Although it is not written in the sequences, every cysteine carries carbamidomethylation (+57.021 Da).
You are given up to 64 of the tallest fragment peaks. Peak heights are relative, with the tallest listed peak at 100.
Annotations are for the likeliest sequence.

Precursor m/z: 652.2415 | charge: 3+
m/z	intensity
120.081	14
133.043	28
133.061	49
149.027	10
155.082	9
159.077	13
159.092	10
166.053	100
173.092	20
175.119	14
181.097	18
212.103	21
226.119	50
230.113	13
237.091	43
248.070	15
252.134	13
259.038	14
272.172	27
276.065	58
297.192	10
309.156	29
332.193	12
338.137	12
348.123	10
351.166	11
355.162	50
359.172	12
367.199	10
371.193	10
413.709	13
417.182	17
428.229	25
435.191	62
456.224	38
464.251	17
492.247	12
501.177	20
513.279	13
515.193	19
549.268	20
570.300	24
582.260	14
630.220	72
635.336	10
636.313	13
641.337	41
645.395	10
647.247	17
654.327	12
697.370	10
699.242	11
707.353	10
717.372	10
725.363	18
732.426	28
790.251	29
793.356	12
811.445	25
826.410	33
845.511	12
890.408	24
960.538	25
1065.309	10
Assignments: y1 166.05 | y2 237.09 | y3 338.14 | y4 435.19 | y5 582.26 | y7 793.36 | y8 890.41 | b2 276.07 | b4 501.18 | b5 630.22 | b6 790.25 | b8 1065.31 | y2-64 173.09 | y4-64 371.19 | y4-18 417.18 | y8-64 826.41 | a2 248.07 | internal PPN 309.16 | internal PQE 355.16 | internal PNF 359.17 | internal PPNF 456.22 | internal CPQE 515.19 | internal PPNFPT 654.33 | imm F 120.08 | imm C(cam) 133.04
Proposed sequence: DCPQECDCPPNFPTAM(+15.99)
Match probability: 99%
PTMs: oxidation on M16 | Bond coverage: 11 of 15 | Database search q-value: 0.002 | Source protein: Fibromodulin (FMOD, Q06828) | Stretches of unproven order: D1-C2, P3-Q4, D7-C8, P10-N11

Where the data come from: This sample is of Homo sapiens origin. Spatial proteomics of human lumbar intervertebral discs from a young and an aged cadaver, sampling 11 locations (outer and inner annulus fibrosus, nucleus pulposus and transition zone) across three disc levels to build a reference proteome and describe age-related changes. Experimental condition: material: intervertebral disc; extract: 4M guanidine hydrochloride extract, tryptic peptides; fraction: high pH reversed-phase fraction 2. The protein sample was treated with trypsin for digestion. Note that the data were acquired on Orbitrap Fusion Lumos with HCD fragmentation.